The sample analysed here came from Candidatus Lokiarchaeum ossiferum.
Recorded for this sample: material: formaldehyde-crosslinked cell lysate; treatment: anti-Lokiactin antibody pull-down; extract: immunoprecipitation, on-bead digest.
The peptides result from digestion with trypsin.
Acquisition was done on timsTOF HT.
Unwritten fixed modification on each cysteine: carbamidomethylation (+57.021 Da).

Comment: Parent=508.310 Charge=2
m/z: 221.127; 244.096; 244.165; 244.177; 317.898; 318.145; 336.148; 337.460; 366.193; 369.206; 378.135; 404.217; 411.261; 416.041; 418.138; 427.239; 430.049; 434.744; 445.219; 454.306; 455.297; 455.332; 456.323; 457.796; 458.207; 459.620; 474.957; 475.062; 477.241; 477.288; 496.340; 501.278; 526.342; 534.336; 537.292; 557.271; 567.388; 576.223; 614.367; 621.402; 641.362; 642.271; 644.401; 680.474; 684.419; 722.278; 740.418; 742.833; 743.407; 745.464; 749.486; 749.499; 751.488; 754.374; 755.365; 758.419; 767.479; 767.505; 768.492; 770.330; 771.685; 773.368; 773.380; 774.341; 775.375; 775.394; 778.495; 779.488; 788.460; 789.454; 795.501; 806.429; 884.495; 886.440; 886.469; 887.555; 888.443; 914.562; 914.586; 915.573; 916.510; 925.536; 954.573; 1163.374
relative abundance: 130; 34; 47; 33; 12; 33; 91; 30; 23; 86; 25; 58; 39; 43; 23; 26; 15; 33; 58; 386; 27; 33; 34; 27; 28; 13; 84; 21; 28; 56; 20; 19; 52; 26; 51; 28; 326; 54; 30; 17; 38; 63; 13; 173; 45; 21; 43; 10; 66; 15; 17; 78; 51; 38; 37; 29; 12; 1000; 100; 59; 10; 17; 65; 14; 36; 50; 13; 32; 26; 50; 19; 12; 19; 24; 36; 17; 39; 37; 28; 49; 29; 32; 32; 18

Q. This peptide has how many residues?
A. 9 residues long.

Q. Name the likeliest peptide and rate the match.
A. TFSLLPLPK
Posterior probability: 99%

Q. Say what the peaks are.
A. a2 at 221.13 | y2 at 244.17 | b3-H2O at 318.15 | internal SLLP at 411.26 | y4 at 454.31 | y8++ at 457.80 | y5 at 567.39 | b6-H2O at 641.36 | y6 at 680.47 | y7-H2O at 749.49 | y7 at 767.51 | y8 at 914.56

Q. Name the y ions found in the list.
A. y2, y4, y5, y6, y7 and y8.